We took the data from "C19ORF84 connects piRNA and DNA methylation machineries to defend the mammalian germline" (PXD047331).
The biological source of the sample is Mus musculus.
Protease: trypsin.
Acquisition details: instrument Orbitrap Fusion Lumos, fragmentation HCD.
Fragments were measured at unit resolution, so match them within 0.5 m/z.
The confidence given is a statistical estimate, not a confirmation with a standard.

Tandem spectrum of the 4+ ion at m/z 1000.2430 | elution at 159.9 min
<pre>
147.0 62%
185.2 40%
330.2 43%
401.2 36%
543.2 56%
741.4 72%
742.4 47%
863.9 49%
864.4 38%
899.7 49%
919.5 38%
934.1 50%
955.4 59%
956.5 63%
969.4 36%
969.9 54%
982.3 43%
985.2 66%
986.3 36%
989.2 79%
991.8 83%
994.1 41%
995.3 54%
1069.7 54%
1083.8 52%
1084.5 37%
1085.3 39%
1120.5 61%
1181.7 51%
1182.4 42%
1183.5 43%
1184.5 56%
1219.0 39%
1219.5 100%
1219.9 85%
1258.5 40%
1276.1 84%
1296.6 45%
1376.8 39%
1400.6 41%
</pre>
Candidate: AAEEAASSFSGLQAQLAQAEQLAQSLQETAHQEQDALK, fairly high
Modified residues: none | Theoretical neutral mass: 3996.9301 Da | Precursor error: +3.2 ppm | Matched intensity: 25% | Bonds covered: 9 of 37 | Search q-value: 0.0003 | Protein: FYVE and coiled-coil domain-containing protein 1 (Fyco1, Q8VDC1) | Species: Mus musculus | Observed mass: 3996.943 Da | Order not shown by the fragments: A1-E4, S7-F9, S10-Q15, Q18-A19, E20-Q21, L22-L37
Assignments: y1+ (147.0), b4+ (401.2), b6+ (543.2), b9+ (864.4), y17++ (955.4), y19++ (1083.8), y21++ (1183.5), y22++ (1219.5), y23++ (1276.1)